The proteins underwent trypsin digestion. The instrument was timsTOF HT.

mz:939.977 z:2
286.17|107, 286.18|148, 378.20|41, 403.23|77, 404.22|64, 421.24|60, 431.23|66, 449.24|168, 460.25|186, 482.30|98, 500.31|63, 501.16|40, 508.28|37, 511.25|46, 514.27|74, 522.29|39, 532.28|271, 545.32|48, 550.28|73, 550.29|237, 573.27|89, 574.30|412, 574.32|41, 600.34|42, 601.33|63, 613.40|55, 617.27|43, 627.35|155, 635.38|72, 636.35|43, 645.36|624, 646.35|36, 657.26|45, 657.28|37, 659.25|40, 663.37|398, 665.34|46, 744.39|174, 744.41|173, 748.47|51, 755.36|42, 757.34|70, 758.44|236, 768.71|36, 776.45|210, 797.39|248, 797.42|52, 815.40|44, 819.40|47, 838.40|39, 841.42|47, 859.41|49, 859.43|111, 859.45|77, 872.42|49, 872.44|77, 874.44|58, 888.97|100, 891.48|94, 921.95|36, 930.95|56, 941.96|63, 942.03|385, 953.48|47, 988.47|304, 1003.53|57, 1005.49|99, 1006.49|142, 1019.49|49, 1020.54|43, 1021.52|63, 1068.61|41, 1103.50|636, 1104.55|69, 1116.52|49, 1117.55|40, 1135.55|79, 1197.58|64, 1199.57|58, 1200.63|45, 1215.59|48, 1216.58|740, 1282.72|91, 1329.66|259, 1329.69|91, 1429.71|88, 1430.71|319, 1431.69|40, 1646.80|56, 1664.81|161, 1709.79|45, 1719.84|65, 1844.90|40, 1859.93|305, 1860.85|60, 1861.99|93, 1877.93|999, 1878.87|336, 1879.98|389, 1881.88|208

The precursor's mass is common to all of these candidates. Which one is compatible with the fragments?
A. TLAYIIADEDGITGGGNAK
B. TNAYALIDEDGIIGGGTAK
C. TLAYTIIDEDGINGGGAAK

C - TLAYTIIDEDGINGGGAAK.

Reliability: 99%
Annotated peaks: 286.18 -> b3, 378.20 -> internal YTI, 403.23 -> y5, 421.24 -> a4, 431.23 -> b4-H2O, 449.24 -> b4, 460.25 -> y6, 532.28 -> b5-H2O, 550.29 -> b5, 574.30 -> y7, 635.38 -> a6, 645.36 -> b6-H2O, 663.37 -> b6, 665.34 -> y14²⁺, 744.41 -> y9, 748.47 -> a7, 758.44 -> b7-H2O, 776.45 -> b7, 797.39 -> y16²⁺, 841.42 -> y10-H2O, 859.43 -> y10, 891.48 -> b8, 988.47 -> y11, 1020.54 -> b9, 1103.50 -> y12, 1117.55 -> b10-H2O, 1135.55 -> b10, 1199.57 -> y13-NH3, 1216.58 -> y13, 1329.66 -> y14, 1430.71 -> y15, 1646.80 -> y17-H2O, 1664.81 -> y17